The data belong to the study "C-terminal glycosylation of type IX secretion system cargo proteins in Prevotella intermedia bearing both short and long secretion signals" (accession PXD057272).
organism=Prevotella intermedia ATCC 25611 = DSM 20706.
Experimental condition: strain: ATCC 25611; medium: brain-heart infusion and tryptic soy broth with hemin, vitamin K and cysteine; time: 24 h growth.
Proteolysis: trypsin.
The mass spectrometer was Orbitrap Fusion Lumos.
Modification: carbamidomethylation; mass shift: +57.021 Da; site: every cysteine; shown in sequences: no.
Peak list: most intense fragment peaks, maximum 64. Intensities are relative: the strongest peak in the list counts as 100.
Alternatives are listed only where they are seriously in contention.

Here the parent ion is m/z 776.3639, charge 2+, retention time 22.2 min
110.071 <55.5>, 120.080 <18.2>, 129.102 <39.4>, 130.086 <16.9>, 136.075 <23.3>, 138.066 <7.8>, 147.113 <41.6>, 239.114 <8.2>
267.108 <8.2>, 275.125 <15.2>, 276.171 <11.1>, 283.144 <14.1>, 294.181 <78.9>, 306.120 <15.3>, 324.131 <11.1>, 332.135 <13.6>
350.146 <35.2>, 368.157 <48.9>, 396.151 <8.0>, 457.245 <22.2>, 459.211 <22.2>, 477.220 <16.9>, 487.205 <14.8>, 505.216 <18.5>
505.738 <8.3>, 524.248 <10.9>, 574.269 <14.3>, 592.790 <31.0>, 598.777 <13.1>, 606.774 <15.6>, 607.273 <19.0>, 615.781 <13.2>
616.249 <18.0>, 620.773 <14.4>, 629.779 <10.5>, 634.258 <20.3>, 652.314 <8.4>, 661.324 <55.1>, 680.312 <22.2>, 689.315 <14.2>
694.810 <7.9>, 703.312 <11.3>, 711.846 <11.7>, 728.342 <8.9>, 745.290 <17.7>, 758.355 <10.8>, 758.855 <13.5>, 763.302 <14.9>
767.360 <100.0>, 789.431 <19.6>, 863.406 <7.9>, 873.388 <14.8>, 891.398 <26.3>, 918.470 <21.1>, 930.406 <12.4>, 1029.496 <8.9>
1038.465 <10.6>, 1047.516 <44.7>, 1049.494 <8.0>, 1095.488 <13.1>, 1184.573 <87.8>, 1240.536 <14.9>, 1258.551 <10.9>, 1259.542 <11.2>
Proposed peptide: ETHHEEKGFYFK
Estimated confidence: 0.99
Other contenders: nothing close
Modifications: none | Formula: C72H98N18O21 | Theoretical neutral mass: 1550.7154 Da | Bond coverage: 9 of 11 | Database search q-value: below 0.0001 | Source protein: Fructose-1,6-bisphosphatase class 3 (fbp, A0A2D3L4N5) | Protein's organism: Prevotella intermedia | Neutral mass: 1550.713 Da | Order taken from the database: T2-H3, G8-F9
What each peak is: 110.071 = Imm-H; 120.080 = Imm-F; 129.102 = y(1)-H2O; 130.086 = y(1)-NH3; 136.075 = Imm-Y; 147.113 = y(1); 239.114 = int(TH); 267.108 = int(HE); 275.125 = int(HH); 276.171 = y(2)-H2O; 294.181 = y(2); 350.146 = b(3)-H2O; 368.157 = b(3); 396.151 = int(HEE); 457.245 = y(3); 477.220 = a(4); 487.205 = b(4)-H2O; 505.216 = b(4); 524.248 = int(HEEK); 592.790 = y(9)++; 616.249 = b(5)-H2O; 620.773 = b(10)-H2O++; 629.779 = b(10)++; 634.258 = b(5); 652.314 = y(10)-H2O++; 703.312 = b(11)++; 711.846 = y(11)++; 745.290 = b(6)-H2O; 763.302 = b(6); 767.360 = parent-H2O++; 789.431 = y(6); 863.406 = a(7); 873.388 = b(7)-H2O; 891.398 = b(7); 918.470 = y(7); 930.406 = b(8)-H2O; 1029.496 = y(8)-H2O; 1047.516 = y(8); 1095.488 = b(9); 1184.573 = y(9); 1240.536 = b(10)-H2O; 1258.551 = b(10)